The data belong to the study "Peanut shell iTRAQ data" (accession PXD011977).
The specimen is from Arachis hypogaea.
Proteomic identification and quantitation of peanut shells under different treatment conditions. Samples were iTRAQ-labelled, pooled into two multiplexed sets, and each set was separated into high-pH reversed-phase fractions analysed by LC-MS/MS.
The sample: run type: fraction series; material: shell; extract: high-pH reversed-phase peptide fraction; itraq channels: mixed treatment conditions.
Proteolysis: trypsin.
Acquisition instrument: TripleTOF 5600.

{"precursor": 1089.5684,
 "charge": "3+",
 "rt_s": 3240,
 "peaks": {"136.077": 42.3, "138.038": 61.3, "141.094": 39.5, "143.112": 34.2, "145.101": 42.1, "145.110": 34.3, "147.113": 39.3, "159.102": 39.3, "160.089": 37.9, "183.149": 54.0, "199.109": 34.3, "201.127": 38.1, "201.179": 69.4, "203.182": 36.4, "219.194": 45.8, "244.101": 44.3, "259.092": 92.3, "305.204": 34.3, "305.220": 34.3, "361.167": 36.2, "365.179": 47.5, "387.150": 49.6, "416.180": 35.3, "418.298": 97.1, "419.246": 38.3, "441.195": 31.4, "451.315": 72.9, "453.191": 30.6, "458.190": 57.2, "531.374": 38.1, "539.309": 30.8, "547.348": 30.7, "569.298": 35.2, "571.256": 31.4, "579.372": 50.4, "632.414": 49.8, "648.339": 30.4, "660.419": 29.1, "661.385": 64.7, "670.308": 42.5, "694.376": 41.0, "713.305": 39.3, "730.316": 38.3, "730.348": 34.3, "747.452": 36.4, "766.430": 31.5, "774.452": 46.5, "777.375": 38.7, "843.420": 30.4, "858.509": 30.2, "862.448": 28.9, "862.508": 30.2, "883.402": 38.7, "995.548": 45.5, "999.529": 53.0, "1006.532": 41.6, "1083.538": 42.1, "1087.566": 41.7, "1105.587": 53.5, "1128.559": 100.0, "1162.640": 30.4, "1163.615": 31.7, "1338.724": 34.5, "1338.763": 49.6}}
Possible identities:
1. [iTRAQ8plex]-IELSN[Deamidated]GSVGWGEAPILPFVTAEDQK[iTRAQ8plex] - fair, 80%
2. something unlisted - speculative, 20%
Assigned peaks: {"y1 +K[iTRAQ8plex]": 451.315, "y2 +Q": 579.372, "y6": 995.548, "y9 +PFV": 1338.724, "b1 +[iTRAQ8plex]-I": 418.298, "b2 +E": 547.348, "b3 +L": 660.419, "b4 +S": 747.452, "b7 +N[Deamidated]GS": 1006.532, "b8 +V": 1105.587, "b9 +G": 1162.640}